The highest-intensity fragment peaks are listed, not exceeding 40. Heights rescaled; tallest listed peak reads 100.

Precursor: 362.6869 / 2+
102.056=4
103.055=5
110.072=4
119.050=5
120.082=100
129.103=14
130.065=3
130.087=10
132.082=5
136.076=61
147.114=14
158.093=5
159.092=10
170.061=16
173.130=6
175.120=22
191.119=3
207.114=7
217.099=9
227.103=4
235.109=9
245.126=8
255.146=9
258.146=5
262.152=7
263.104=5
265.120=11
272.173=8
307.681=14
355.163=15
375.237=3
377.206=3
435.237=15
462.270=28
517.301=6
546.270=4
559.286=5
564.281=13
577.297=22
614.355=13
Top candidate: FSANASK
Certainty: 0.85
Not ruled out: anything else (0.15)
Modified residues: none; Chemical formula: C31H49N9O11; Calculated monoisotopic mass: 723.3552 Da; Cleavages seen: 3 of 6; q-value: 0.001; Organism: Candida albicans; Measured neutral mass: 723.359 Da; Stretches of unproven order: A3-S6
Interpreted peaks:
120.08	imm. F
129.10	y1-H2O
130.09	y1-NH3
147.11	y1
207.11	a2
217.10	b2-H2O
235.11	b2
559.29	y6-H2O
577.30	y6

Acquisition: Species sampled: Candida albicans. Sample details: material: isolated mitochondria; extract: FASP trypsin digest. Digestion enzyme: trypsin. The mass spectrometer used was LTQ Orbitrap Elite, with HCD as the fragmentation method.